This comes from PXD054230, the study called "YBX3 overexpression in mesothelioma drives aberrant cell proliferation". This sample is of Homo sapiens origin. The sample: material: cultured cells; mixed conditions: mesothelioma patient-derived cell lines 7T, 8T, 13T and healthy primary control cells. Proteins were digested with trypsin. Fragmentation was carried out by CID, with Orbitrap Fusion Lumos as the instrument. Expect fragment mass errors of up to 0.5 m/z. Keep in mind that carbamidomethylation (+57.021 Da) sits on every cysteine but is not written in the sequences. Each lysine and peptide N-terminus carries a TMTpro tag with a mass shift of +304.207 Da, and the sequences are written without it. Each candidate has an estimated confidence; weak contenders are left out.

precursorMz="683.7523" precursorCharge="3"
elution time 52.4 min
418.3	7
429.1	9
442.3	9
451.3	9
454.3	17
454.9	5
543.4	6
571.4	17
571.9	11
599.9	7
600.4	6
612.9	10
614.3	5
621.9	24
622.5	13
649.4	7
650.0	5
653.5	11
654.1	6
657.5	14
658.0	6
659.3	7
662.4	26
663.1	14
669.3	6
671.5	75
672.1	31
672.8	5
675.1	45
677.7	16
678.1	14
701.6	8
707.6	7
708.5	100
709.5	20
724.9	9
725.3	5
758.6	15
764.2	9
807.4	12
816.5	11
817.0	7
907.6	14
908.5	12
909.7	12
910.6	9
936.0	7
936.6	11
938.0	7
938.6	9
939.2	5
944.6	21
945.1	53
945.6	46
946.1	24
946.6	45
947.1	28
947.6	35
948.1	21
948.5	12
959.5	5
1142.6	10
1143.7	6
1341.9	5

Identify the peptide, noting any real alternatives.
IGKPHTVPCK - 99%

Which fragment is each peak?
451.3 -> y1, 708.5 -> y3, 807.4 -> y4, 1142.6 -> y7, 816.5 -> y9++, 418.3 -> b1, 907.6 -> b3, 454.3 -> b3++, 571.4 -> b5++, 621.9 -> b6++, 1341.9 -> b7, 671.5 -> b7++, 612.9 -> b6-H2O++, 662.4 -> b7-H2O++, 678.1 -> parent-H2O+++, 709.5 -> y3 13C, 1143.7 -> y7 13C